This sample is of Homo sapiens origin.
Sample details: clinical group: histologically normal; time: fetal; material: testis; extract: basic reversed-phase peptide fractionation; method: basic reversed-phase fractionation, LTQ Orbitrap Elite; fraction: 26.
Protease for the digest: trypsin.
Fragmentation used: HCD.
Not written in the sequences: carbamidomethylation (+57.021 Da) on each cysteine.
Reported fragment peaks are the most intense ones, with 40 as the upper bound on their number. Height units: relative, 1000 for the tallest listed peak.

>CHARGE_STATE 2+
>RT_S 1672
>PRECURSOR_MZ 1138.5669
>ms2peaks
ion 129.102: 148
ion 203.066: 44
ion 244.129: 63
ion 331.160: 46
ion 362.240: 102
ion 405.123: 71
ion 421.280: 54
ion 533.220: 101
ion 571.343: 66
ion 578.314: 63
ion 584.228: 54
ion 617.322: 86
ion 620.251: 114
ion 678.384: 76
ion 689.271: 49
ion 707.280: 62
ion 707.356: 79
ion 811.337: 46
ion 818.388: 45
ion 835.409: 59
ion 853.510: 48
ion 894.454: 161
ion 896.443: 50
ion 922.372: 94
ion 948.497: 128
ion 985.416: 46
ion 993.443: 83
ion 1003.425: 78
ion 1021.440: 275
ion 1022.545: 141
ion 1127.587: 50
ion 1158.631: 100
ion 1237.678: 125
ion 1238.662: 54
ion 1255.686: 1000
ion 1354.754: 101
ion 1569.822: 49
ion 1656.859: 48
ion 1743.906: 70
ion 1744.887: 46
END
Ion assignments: 362.24 -> y3 +KSK | 578.31 -> y5 +TD | 707.36 -> y6 +E | 835.41 -> y7 +Q | 948.50 -> y8 +L | 1158.63 -> y10 +PI | 1255.69 -> y11 +P | 1354.75 -> y12 +V | 1743.91 -> y16 | 203.07 -> b2 +SD | 405.12 -> b4 +SD | 533.22 -> b5 +K | 620.25 -> b6 +S | 707.28 -> b7 +S | 922.37 -> b9 +SQ | 1021.44 -> b10 +V | 129.10 -> y1-18 | 818.39 -> y7-17 | 1237.68 -> y11-18 | 1238.66 -> y11-17 | 689.27 -> b7-18 | 1003.43 -> b10-18 | 993.44 -> a10 | 244.13 -> int(DK) | 331.16 -> int(SDK) | 421.28 -> int(PPIL) | 678.38 -> int(PPILQE)
Match: SDSDKSSSQVPPILQETDKSK
Est. probability: 99%
Precursor error: +0.6 ppm
Source protein: Protein LYRIC (MTDH, Q86UE4)
Location: 527-547
Protein's organism: Homo sapiens
Order not shown by the fragments: S1-D2, S3-D4, S8-Q9, P12-I13, T17-D18, K19-K21